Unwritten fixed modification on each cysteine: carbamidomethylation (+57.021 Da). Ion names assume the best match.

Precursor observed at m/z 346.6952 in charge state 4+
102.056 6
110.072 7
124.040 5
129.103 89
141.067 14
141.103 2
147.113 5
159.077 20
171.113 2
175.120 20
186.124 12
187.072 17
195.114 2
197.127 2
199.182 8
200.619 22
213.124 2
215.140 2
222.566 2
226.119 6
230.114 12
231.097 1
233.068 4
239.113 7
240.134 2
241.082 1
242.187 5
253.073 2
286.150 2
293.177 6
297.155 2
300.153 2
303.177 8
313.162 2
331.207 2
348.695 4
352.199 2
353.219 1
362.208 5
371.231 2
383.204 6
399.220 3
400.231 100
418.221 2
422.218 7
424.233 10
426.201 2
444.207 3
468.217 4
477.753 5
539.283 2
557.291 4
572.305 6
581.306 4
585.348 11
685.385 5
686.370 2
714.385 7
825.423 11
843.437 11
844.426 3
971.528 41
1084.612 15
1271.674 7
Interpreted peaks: {"y1 +R": 175.120, "y2 +Q": 303.177, "y3 +P": 400.231, "y3^2+": 200.619, "y5 +GK": 585.348, "y5^2+": 293.177, "y6 +E": 714.385, "y7 +E": 843.437, "y7^2+": 422.218, "y8 +K": 971.528, "y9 +I": 1084.612, "y9^3+": 362.208, "y11^3+ +GE": 424.233, "b2 +LG": 171.113, "b3 +E": 300.153, "y2-NH3": 286.150, "y3-NH3": 383.204, "y6-H2O^2+": 348.695, "y7-H2O": 825.423, "y8-NH3^2+": 477.753, "int. GE-CO": 159.077, "int. GK": 186.124, "int. GE": 187.072, "int. PQ": 226.119, "int. IK": 242.187, "int. EIK-H2O": 353.219, "int. EIK": 371.231, "int. KEEG": 444.207, "imm E": 102.056}
Proposed peptides: {"LGEIKEEGKPQR": "99%"}
PTMs: none
Elemental formula: C59H102N18O20
Calculated monoisotopic mass: 1382.7518 Da
Cleavages seen: 10 of 11
Protein match: Large ribosomal subunit protein uL4 C-terminal domain-containing protein (SMACR_02606, A0A8S9A057)
Residues: 339-350
Organism: Sordaria macrospora
Measured neutral mass: 1382.752 Da
Residues whose order the peaks leave open: G8-K9

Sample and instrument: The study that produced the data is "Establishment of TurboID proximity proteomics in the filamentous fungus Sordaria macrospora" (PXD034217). Biological source: Sordaria macrospora. Conditions of this sample: material: mycelium; medium: Sordaria Westergaard's medium with 50 nM biotin and 40 mg/L arginine; time: 4 days growth; treatment: biotin boost 10 µM, 30 min; extract: biotin affinity purification (Strep-Tactin). The digestion used trypsin. Instrument | Q Exactive HF. Fragments with a clear isotope pattern were recalculated as singly charged ions.